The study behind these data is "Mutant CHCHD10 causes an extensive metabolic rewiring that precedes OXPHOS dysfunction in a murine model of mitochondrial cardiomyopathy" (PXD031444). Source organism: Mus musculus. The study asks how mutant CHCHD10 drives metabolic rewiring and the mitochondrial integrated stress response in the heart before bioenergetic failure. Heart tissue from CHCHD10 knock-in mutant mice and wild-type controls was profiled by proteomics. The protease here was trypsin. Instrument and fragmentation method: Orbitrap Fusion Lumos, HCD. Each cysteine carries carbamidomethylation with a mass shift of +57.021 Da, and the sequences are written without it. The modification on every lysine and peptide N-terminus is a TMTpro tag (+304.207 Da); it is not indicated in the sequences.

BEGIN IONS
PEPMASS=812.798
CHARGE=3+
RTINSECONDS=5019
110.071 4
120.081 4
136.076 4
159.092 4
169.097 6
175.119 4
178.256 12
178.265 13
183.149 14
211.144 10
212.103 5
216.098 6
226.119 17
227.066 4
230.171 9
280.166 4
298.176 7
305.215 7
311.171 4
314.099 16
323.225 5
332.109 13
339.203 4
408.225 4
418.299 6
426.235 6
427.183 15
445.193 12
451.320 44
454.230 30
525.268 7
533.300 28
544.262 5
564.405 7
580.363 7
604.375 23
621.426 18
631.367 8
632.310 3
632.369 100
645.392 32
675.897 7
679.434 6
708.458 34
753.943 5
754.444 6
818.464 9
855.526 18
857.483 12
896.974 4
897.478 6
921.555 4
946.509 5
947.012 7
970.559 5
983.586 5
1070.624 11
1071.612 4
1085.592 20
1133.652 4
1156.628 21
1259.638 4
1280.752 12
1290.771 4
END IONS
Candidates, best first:
- GGNVPQLDAPISQFSGLK: confident
PTMs: only the fixed ones; Elemental formula: C97[13C]14H180N24[15N]4O32; Backbone bonds with an ion: 13 of 17; Precursor neutral mass: 2435.372 Da; Order taken from the database: G1-N3, P5-Q6, P10-I11
Peak identities:
* 632.37 = b(4)
* 451.32 = y(1)
* 708.46 = y(4)
* 454.23 = internal-PQLD
* 533.30 = b(3)
* 604.38 = a(4)
* 1156.63 = b(9)
* 1085.59 = b(8)
* 621.43 = y(3)
* 855.53 = y(5)
* 226.12 = internal-PQ
* 183.15 = internal-PI-CO
* 857.48 = b(6)
* 1280.75 = y(9)
* 1070.62 = y(7)
* 211.14 = internal-PI
* 564.41 = y(2)
* 298.18 = internal-PIS
* 305.22 = cleaved tag
* 525.27 = internal-PQLDA
* 426.24 = internal-PISQ
* 169.10 = internal-AP
* 216.10 = internal-SQ
* 983.59 = y(6)
* 970.56 = b(7)
* 280.17 = internal-PIS-H2O
* 339.20 = internal-PQL
* 311.17 = internal-NVP
* 120.08 = Imm-F